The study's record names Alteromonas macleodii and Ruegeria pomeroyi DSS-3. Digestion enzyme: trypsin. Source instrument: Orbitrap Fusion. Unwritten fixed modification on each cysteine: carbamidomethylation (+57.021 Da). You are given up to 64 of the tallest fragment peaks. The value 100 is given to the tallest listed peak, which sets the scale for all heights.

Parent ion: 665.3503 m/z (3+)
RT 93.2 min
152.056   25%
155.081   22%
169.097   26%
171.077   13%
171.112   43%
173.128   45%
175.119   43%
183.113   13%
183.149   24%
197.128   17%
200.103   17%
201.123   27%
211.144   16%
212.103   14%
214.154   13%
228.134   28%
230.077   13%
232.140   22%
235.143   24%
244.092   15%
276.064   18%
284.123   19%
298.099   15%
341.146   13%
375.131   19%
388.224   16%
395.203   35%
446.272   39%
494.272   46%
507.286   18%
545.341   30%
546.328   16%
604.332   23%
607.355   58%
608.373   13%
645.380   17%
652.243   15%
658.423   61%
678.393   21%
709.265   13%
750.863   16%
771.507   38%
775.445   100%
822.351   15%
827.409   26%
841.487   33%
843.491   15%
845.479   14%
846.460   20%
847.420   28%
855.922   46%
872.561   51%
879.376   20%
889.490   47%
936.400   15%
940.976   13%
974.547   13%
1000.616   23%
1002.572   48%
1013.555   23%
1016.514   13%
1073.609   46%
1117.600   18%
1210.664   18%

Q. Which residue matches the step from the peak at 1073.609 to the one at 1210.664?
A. Observed difference: 137.055. Matching residue: histidine (H). Residue mass: 137.059.

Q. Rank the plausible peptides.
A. LGLGPADCHALNPALVYGR [0.99]

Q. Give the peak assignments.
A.
171.112 → b2
175.119 → y1
228.134 → int. GLG
232.140 → y2
284.123 → int. PAD
341.146 → int. GPAD
388.224 → y7++
395.203 → y3
494.272 → y4
607.355 → y5
678.393 → y6
775.445 → y7
827.409 → y15++
855.922 → y16++
889.490 → y8
940.976 → y18++
1002.572 → y9
1073.609 → y10
1210.664 → y11

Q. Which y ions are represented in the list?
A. y1, y2, y3, y4, y5, y6, y7, y8, y9, y10, y11, y15, y16 and y18.

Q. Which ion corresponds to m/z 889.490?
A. The ion at m/z 889.490 is y8, corresponding to the last 8 residues (NPALVYGR), charge 1+.